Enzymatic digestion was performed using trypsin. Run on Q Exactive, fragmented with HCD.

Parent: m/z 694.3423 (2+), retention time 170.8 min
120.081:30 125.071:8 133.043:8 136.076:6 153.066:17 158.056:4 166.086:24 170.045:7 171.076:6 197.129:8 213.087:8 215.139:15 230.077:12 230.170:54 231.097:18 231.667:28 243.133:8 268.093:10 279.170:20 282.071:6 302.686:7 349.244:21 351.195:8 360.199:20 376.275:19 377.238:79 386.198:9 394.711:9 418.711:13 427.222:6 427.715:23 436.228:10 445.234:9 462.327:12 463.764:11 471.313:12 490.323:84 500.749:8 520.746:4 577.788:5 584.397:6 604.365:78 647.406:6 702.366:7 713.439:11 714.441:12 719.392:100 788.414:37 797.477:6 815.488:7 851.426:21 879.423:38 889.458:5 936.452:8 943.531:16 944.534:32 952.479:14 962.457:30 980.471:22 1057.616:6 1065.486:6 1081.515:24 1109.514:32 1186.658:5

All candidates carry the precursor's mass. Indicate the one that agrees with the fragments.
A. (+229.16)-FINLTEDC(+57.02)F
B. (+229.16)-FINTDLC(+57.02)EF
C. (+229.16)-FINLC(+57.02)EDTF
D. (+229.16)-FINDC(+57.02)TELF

Choice D ((+229.16)-FINDC(+57.02)TELF). b and y ions matched: 4 for A, 4 for B, 4 for C and 9 for D.

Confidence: confident, 99%
Assignments:
ion	m/z
imm. F	120.081
imm. C(cam)	133.043
y1	166.086
int(TE-H2O)	213.087
int(EL-CO)	215.139
int(ND)	230.077
cleaved tag	230.170
int(TE)	231.097
int(EL)	243.133
y2	279.170
a1	349.244
b1	377.238
a2	462.327
b2	490.323
b3	604.365
b4-NH3	702.366
b4	719.392
a5	851.426
b5	879.423
a6	952.479
b6-H2O	962.457
b6	980.471
a7	1081.515
b7	1109.514